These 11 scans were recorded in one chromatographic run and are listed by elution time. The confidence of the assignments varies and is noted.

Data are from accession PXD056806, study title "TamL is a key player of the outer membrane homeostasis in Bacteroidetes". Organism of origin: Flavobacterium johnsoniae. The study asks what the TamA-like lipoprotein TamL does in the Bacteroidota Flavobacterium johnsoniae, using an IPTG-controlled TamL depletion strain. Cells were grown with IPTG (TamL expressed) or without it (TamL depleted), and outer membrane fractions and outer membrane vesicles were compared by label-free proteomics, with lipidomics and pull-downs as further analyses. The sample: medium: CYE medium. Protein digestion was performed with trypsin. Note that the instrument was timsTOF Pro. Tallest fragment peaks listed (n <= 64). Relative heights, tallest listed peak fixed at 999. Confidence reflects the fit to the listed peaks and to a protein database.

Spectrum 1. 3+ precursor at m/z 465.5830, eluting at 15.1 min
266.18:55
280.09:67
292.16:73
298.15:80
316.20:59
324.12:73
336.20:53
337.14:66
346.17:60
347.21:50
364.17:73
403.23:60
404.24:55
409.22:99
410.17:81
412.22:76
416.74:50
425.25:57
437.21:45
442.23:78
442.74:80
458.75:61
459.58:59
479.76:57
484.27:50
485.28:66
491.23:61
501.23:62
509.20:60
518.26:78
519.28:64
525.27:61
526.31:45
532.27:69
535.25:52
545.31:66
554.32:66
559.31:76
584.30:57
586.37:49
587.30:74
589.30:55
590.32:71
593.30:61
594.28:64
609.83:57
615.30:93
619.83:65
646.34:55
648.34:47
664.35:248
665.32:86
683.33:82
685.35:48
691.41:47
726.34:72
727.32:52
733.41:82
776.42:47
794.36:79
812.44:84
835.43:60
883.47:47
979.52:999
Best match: SAEKPALT[Dehydrated]PDANAK
Chance of being right: 85%
Explained peaks: y4 at 403.23, prec-H2O^3+ at 459.58, y5-NH3 at 501.23, y5 at 518.26, b11^2+ at 532.27, y11-H2O^2+ at 545.31, y11^2+ at 554.32, b6 at 584.30, b12^2+ at 589.30, y12-H2O^2+ at 609.83, y6 at 615.30, y10 at 979.52

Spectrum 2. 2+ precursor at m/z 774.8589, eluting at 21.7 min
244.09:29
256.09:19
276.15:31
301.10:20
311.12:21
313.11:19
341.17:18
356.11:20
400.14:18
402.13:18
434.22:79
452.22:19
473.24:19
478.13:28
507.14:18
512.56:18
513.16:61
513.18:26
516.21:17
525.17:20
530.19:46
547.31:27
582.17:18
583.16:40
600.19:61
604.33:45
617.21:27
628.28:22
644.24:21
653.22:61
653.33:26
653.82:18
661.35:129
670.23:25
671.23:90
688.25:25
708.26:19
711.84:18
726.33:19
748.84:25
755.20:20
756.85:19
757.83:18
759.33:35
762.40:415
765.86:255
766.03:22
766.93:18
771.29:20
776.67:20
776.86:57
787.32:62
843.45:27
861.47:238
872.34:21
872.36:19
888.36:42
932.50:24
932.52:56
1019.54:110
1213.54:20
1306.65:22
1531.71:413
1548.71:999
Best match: QDGN[Deamidated]NSAVTGGIGTEK
Chance of being right: 45%
Alternative assignments: QDGNN[Deamidated]SAVTGGIGTEK 40%; Q[Deamidated]DGNNSAVTGGIGTEK 5%
Explained peaks (best match): y2 at 276.15, y4 at 434.22, b5-NH3 at 513.16, b5 at 530.19, y5 at 547.31, b6-NH3 at 600.19, y6 at 604.33, b6 at 617.21, y14^2+ at 653.33, y7 at 661.35, b7-H2O at 670.23, b7-NH3 at 671.23, b7 at 688.25, a8 at 759.33, y8 at 762.40, prec-H2O^2+ at 765.86, b8 at 787.32, y9-H2O at 843.45, y9 at 861.47, b9 at 888.36, y10 at 932.50, y11 at 1019.54, prec at 1548.71

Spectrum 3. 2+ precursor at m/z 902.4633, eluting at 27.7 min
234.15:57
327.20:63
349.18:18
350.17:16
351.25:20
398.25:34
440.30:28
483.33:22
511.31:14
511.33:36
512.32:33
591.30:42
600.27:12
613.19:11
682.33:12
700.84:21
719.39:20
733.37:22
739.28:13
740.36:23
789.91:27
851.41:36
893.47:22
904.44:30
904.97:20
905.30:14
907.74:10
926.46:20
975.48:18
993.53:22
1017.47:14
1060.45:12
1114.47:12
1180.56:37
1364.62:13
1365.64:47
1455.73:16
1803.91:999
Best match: LNVIANGEDTSVNKN[Deamidated]SK
Chance of being right: 80%
Explained peaks: y2 at 234.15, b3 at 327.20, y3 at 349.18, a5 at 483.33, b5 at 511.33, y5 at 591.30, prec-H2O^2+ at 893.47, b9 at 926.46, y9-H2O at 975.48, y13 at 1364.62, b14 at 1455.73, prec at 1803.91

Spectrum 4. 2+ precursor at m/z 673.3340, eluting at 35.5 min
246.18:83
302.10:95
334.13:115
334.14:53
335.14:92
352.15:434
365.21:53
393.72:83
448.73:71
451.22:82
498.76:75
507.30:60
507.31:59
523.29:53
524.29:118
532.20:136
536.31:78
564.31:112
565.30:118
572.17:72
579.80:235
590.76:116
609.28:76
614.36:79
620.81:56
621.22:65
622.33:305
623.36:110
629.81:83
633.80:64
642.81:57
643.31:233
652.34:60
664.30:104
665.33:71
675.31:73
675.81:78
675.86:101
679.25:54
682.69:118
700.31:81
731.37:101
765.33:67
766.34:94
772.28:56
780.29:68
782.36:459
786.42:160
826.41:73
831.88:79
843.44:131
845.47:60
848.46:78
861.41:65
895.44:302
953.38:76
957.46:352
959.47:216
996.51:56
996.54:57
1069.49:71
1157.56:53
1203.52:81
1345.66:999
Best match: STYVIC[Carbamidomethyl]N[Deamidated]GFKR
Chance of being right: 95%
Explained peaks: b3-H2O at 334.14, b3 at 352.15, b4 at 451.22, y4 at 507.30, a5 at 536.31, b5 at 564.31, y10-H2O^2+ at 620.81, y5 at 622.33, y10^2+ at 629.81, y6-NH3 at 765.33, y6 at 782.36, y7 at 895.44, y9 at 1157.56, prec at 1345.66

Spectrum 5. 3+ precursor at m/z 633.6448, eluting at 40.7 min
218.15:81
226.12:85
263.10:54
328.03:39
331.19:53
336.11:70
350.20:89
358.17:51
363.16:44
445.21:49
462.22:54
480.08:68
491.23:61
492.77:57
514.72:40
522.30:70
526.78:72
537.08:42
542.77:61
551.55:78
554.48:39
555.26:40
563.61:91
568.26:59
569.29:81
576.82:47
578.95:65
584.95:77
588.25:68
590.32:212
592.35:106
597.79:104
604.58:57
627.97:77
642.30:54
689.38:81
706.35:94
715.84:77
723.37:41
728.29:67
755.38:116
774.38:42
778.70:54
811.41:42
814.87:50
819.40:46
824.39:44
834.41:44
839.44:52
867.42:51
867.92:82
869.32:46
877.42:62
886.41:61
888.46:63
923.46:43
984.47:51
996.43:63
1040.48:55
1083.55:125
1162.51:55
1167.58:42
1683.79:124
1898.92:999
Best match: FNQVKDDFN[Deamidated]TVKDEAK
Chance of being right: 50%
Alternative assignments: FN[Deamidated]QVKDDFNTVKDEAK 10%
Explained peaks (best match): y2 at 218.15, b6-NH3^2+ at 358.17, y4 at 462.22, b9^2+ at 555.26, y5 at 590.32, prec-NH3^3+ at 627.97, y6 at 689.38, y13^2+ at 755.38, y14^2+ at 819.40, y15-H2O^2+ at 867.42, b15-H2O^2+ at 867.92, prec at 1898.92

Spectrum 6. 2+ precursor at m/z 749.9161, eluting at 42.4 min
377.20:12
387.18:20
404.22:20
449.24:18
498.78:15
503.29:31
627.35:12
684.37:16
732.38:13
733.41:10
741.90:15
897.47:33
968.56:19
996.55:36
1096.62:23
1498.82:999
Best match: GIRLEDNVVVQEK
Chance of being right: 90%
Explained peaks: y3-NH3 at 387.18, y3 at 404.22, b8^2+ at 449.24, b9^2+ at 498.78, y4 at 503.29, b6 at 684.37, b8 at 897.47, b9 at 996.55, prec at 1498.82

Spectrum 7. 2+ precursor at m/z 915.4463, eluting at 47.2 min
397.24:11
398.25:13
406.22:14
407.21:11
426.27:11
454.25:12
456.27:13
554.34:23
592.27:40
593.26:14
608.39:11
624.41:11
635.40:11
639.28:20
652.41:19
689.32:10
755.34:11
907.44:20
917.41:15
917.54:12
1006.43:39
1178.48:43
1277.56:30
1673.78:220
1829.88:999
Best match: GVPSIVVGDHNYGEGSSR
Chance of being right: 90%
Explained peaks: internal VPSI at 397.24, y6 at 592.27, a7 at 624.41, y12^2+ at 639.28, b7 at 652.41, y7 at 755.34, y9 at 1006.43, y11 at 1178.48, y12 at 1277.56, y16 at 1673.78, prec at 1829.88

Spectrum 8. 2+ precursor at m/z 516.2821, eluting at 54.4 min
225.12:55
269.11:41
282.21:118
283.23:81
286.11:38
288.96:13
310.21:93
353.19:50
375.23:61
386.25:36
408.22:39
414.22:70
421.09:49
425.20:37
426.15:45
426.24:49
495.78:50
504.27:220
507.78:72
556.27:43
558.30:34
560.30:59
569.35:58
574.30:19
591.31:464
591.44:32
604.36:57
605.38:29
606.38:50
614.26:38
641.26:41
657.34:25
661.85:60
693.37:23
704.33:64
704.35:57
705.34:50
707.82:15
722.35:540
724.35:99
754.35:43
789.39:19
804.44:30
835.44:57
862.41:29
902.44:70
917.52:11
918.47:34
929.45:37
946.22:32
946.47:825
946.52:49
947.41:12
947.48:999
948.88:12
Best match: LT[Dehydrated]LMSESLR
Chance of being right: 90%
Explained peaks: a3 at 282.21, b3 at 310.21, y3 at 375.23, y4 at 504.27, prec-NH3^2+ at 507.78, y5 at 591.31, b6 at 657.34, y6-H2O at 704.35, y6 at 722.35, y7 at 835.44, y8 at 918.47

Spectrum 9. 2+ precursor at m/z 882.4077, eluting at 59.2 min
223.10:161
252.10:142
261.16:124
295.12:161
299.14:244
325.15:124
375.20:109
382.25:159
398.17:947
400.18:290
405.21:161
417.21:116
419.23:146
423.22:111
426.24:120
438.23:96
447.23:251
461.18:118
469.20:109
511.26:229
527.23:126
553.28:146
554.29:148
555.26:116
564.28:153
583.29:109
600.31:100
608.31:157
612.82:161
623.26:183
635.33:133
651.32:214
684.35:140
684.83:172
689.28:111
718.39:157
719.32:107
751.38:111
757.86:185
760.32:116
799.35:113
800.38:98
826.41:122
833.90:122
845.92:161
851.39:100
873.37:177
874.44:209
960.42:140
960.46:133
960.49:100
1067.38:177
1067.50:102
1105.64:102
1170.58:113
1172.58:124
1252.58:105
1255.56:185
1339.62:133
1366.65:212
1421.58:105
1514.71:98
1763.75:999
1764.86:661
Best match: SYFIADESTAAGQQ[Deamidated]FK
Chance of being right: 30%
Explained peaks: a2 at 223.10, b3 at 398.17, y8-H2O^2+ at 417.21, y3 at 423.22, b4 at 511.26, b5-H2O at 564.28, y5 at 608.31, y10 at 1067.50, y13 at 1366.65

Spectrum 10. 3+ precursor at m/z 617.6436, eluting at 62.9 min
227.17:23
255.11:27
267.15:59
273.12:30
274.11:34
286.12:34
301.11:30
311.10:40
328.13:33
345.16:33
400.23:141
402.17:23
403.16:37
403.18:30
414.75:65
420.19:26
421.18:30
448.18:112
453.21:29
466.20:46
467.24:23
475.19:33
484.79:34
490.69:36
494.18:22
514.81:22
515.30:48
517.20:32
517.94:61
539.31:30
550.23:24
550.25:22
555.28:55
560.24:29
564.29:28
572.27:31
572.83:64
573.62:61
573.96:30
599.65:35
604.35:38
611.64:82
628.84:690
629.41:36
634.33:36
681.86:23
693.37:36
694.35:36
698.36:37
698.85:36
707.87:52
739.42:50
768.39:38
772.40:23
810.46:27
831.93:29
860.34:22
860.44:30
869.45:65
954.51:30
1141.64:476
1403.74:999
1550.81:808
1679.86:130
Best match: GGGEFFDNTVASLRPAGR
Chance of being right: 90%
Explained peaks: y4 at 400.23, a5 at 420.19, b5 at 448.18, y5-NH3 at 539.31, prec-H2O^3+ at 611.64, y12^2+ at 628.84, y13-H2O^2+ at 693.37, y7-NH3 at 739.42, y8-NH3 at 810.46, y11 at 1141.64, y13 at 1403.74, y14 at 1550.81, y15 at 1679.86

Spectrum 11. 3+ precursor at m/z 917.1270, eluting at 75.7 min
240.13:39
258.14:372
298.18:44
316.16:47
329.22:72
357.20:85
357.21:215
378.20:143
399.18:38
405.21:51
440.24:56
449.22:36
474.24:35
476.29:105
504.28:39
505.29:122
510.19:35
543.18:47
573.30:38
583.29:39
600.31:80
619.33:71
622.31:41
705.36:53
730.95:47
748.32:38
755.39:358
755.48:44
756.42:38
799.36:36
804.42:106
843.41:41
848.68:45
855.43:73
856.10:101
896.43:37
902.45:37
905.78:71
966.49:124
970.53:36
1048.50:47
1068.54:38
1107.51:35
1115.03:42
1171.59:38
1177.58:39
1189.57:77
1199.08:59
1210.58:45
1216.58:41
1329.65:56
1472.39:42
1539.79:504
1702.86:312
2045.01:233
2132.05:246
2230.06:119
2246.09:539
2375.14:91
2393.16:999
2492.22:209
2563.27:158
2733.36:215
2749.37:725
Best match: SVAVFNSNDIYPISADSTLPFAQHR
Chance of being right: 99%
Explained peaks: b3 at 258.14, internal PIS at 298.18, a4 at 329.22, b4 at 357.21, y6^2+ at 378.20, y3 at 440.24, a5 at 476.29, b5 at 504.28, b6-H2O at 600.31, b7 at 705.36, y6 at 755.39, y15-NH3^2+ at 843.41, y20-NH3^2+ at 1115.03, y10 at 1171.59, b11 at 1210.58, y12 at 1329.65, y14 at 1539.79, y15 at 1702.86, y18 at 2045.01, y19 at 2132.05, y20 at 2246.09, y21-H2O at 2375.14, y21 at 2393.16, y22 at 2492.22, y23 at 2563.27, prec at 2749.37